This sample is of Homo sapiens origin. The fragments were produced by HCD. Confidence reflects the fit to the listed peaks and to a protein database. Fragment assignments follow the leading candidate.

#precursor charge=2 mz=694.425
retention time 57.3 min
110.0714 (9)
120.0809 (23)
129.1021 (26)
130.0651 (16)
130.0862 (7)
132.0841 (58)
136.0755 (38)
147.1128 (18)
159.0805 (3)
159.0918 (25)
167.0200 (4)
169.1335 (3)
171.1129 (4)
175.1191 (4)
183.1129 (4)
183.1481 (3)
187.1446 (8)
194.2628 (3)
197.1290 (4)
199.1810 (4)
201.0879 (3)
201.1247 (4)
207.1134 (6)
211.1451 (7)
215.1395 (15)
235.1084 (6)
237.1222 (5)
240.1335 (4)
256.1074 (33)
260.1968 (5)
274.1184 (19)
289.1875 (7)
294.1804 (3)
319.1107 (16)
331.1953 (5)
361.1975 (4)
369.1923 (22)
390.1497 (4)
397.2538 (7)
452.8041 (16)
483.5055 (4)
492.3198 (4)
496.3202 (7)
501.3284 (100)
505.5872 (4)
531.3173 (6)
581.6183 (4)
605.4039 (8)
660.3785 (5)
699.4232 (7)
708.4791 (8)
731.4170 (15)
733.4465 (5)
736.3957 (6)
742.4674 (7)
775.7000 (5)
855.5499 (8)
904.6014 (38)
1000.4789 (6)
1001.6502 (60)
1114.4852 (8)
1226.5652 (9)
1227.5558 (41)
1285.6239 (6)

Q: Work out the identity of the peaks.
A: immonium H (110.0714), y1-H2O (129.1021), y1-NH3 (130.0862), y1 (147.1128), immonium W (159.0918), int PV-CO (169.1335), int SL-H2O (183.1129), int LP-CO (183.1481), int PV (197.1290), int SL (201.1247), int LP (211.1451), b2-H2O (256.1074), y2 (260.1968), b2 (274.1184), int PPV (294.1804), b3-H2O (369.1923), y3 (397.2538), y8 2+ (452.8041), y4 (496.3202), y9 2+ (501.3284), int PPVLVV (605.4039), y6 (708.4791), y8 (904.6014), y9 (1001.6502)

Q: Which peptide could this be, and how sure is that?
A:
* WSLPPVLVVHLK, confident, 99%

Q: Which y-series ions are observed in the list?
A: y1, y2, y3, y4, y6, y8 and y9.

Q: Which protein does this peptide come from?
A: Ubiquitin carboxyl-terminal hydrolase 15 (USP15, Q9Y4E8), residues 825 to 836.

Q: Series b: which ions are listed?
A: b2.